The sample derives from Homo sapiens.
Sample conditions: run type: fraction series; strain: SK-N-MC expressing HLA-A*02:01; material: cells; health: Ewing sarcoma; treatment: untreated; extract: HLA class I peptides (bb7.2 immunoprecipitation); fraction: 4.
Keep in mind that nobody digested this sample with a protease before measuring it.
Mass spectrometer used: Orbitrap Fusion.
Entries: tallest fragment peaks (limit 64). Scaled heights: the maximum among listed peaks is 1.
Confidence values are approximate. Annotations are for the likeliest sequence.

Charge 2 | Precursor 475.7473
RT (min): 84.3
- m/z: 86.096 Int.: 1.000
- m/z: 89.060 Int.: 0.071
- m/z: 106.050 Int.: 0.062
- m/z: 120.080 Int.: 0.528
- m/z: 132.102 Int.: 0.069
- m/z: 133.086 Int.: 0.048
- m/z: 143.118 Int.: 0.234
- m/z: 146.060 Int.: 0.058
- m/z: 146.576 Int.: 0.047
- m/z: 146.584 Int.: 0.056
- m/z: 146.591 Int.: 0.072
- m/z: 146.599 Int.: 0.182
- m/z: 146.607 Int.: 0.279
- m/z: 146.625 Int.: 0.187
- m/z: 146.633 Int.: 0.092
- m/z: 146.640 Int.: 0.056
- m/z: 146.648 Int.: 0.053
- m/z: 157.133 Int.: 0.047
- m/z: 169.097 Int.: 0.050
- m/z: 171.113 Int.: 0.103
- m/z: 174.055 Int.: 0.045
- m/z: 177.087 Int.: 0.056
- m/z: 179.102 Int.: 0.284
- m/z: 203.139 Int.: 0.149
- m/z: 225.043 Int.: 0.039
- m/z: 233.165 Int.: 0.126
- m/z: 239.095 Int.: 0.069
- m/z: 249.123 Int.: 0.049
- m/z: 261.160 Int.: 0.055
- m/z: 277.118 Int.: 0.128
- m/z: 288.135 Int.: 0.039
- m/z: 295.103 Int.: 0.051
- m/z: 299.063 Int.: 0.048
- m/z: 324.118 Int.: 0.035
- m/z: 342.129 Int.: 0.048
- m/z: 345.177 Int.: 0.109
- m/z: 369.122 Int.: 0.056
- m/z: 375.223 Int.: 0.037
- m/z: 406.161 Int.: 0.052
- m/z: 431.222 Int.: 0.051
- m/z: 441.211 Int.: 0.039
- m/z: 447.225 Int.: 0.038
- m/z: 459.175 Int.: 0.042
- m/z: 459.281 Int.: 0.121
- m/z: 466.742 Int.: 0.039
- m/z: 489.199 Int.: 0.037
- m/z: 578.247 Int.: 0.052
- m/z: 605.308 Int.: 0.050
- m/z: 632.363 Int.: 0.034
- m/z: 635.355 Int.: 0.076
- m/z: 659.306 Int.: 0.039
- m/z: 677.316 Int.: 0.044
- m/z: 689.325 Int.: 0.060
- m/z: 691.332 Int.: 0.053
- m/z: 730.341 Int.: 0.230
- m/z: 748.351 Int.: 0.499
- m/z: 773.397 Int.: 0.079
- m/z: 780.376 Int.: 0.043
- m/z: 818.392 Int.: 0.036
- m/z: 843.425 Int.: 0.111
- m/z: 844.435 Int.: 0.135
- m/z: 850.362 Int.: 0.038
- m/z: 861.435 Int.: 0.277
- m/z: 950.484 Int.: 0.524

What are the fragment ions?
86.096 [imm. L/I]; 120.080 [imm. F]; 143.118 [a2]; 171.113 [b2]; 203.139 [y2]; 233.165 [int LF-CO]; 249.123 [int FE-CO]; 261.160 [int LF]; 277.118 [int FE]; 375.223 [y4]; 406.161 [int FEE]; 447.225 [b4]; 466.742 [parent-H2O²⁺]; 659.306 [b6-H2O]; 677.316 [b6]; 730.341 [b7-H2O]; 748.351 [b7]; 780.376 [y7]; 843.425 [b8-H2O]; 861.435 [b8]; 950.484 [parent]

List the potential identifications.
GLFEETALA
Est. probability: 0.99

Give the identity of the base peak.
Identity of m/z 86.096: imm. L/I - the immonium ion of leucine or isoleucine.

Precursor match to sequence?
A theoretical m/z of 475.7451 puts the error at +4.6 ppm.

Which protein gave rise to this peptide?
Sodium/potassium-transporting ATPase subunit alpha-1 (ATP1A1, P05023), residues 957 to 965 (other genes whose proteins hold it: 1).